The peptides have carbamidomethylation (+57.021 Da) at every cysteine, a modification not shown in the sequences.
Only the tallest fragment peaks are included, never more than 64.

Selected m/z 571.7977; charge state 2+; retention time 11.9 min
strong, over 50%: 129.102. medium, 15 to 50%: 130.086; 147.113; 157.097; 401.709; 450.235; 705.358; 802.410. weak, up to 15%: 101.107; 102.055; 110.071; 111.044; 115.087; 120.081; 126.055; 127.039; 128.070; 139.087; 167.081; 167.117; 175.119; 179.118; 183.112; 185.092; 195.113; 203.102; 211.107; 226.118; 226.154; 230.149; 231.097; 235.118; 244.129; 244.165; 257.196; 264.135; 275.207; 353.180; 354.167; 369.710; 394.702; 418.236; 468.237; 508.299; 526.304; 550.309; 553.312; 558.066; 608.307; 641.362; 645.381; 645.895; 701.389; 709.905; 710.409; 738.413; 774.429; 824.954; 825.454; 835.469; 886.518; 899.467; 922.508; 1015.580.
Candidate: GVSPPPSNM[+15.9949]LK
Estimated probability: 99%
Modified residues: oxidation on M9; Theoretical neutral mass: 1141.5801 Da; Precursor error: +0.6 ppm; Intensity explained: 71%; Observed mass: 1141.581 Da; Order taken from the database: G1-V2, S7-L10
Interpreted peaks: [(101.107, "imm(K)"), (129.102, "a2"), (130.086, "y1-NH3"), (139.087, "b2-H2O"), (147.113, "y1"), (157.097, "b2"), (167.081, "int(SP-H2O)"), (167.117, "int(PP-CO)"), (185.092, "int(SP)"), (195.113, "int(PP)"), (226.118, "b3-H2O"), (244.129, "b3"), (353.180, "y6^2"), (369.710, "y7-CH4SO^2"), (401.709, "y7^2"), (418.236, "y8-CH4SO^2"), (450.235, "y8^2"), (608.307, "y5"), (641.362, "y6-CH4SO"), (705.358, "y6"), (738.413, "y7-CH4SO"), (802.410, "y7"), (835.469, "y8-CH4SO"), (899.467, "y8")]

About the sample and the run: Enzymatic digestion was performed using trypsin. The mass spectrometer was Orbitrap Exploris 480.